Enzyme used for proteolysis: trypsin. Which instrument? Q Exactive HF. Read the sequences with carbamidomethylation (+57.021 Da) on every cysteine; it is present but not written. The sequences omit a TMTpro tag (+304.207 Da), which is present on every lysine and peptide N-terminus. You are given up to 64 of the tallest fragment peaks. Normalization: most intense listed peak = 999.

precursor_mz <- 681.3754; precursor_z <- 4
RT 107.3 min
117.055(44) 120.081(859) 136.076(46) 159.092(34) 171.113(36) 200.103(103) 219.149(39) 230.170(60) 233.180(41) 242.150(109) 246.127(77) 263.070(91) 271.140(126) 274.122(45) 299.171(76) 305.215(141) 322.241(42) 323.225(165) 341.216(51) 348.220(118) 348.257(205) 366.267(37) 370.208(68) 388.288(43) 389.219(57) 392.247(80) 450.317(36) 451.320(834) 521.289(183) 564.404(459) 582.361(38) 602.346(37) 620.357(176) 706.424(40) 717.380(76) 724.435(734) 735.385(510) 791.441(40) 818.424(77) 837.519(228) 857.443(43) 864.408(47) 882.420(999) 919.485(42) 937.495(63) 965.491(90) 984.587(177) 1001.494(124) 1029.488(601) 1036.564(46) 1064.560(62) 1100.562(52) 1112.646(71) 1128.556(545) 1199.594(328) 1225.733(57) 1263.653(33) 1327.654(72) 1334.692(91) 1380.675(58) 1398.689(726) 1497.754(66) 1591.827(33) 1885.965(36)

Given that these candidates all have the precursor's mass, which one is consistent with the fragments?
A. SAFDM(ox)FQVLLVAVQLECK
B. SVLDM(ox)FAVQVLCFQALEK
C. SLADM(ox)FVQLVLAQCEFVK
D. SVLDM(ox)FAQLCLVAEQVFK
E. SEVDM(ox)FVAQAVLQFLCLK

SEVDM(ox)FVAQAVLQFLCLK, option E. Tally of matched b and y ions: 2 for A, 2 for B, 2 for C, 2 for D and 19 for E.

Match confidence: almost certain
Peak labels: 120.081 [Imm-F], 171.113 [internal VA], 200.103 [internal AQ], 242.150 [internal LQ], 246.127 [internal LC-CO], 263.070 [internal DM(ox)], 271.140 [internal AQA], 274.122 [internal LC], 299.171 [internal VAQ], 305.215 [tag ion], 341.216 [internal VLQ], 370.208 [internal VAQA], 389.219 [internal LQF], 392.247 [b1], 451.320 [y1], 521.289 [b2], 564.404 [y2], 602.346 [b3-H2O], 620.357 [b3], 706.424 [y3-H2O], 717.380 [b4-H2O], 724.435 [y3], 735.385 [b4], 818.424 [b5-CH4SO], 837.519 [y4], 864.408 [b5-H2O], 882.420 [b5], 965.491 [b6-CH4SO], 984.587 [y5], 1001.494 [a6], 1029.488 [b6], 1064.560 [b7-CH4SO], 1100.562 [a7], 1112.646 [y6], 1128.556 [b7], 1199.594 [b8], 1225.733 [y7], 1263.653 [b9-CH4SO], 1327.654 [b9], 1334.692 [b10-CH4SO], 1380.675 [b10-H2O], 1398.689 [b10], 1497.754 [b11], 1885.965 [b14]